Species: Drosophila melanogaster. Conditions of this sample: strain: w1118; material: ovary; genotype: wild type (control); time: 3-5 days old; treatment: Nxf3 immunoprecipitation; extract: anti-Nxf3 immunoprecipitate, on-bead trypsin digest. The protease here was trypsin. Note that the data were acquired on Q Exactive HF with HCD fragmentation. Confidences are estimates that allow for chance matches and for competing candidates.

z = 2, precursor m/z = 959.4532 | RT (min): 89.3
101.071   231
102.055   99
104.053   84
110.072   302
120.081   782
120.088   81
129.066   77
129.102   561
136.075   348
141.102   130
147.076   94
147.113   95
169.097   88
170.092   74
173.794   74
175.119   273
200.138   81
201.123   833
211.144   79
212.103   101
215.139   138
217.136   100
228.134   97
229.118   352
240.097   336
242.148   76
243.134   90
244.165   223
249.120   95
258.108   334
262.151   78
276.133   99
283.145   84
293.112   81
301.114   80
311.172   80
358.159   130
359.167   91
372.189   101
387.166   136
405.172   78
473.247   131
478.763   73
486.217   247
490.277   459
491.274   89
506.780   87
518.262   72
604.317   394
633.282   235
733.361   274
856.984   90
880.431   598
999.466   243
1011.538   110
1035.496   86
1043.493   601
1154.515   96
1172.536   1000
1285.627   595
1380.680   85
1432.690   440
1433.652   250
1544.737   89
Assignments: 1172.536: y9; 201.123: a2; 120.081: immonium F; 1043.493: y8; 880.431: y7; 1285.627: y10; 490.277: y4; 1432.690: y11; 604.317: y5; 229.118: b2; 136.075: immonium Y; 240.097: int. EQ-H2O; 258.108: int. EQ; 733.361: y6; 175.119: y1; 486.217: b4; 633.282: b5; 101.071: immonium Q; 215.139: int. IE-CO; 473.247: y4-NH3; 141.102: int. PA-CO; 358.159: b3; 212.103: int. NP; 276.133: int. QF; 102.055: immonium E; 1154.515: y9-H2O; 243.134: int. IE; 169.097: int. PA; 293.112: int. EY; 518.262: int. IEQF
Best candidate: DIEQFIEYFENPAFR
Assignment confidence: secure, 99%
Monoisotopic mass: 1916.8945 Da; Share of listed intensity explained: 70%; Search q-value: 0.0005; Neutral mass: 1916.892 Da